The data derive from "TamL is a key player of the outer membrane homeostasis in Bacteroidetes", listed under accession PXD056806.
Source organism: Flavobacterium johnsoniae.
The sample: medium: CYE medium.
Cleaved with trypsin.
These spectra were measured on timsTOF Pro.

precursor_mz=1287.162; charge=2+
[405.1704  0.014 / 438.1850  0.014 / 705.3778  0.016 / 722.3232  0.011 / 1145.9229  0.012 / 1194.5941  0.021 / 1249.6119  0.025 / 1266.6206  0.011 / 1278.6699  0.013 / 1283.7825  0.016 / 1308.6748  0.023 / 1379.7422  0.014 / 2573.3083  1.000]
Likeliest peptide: TPTSSFTNFLGLIPSAYASSLDGVK (60%)
Observed mass: 2572.309 Da
Peaks accounted for: 705.3778 (y7), 722.3232 (b7), 1194.5941 (y12), 1249.6119 (b12-NH3), 1266.6206 (b12), 1278.6699 (precursor-NH3(2+)), 1379.7422 (b13), 2573.3083 (precursor)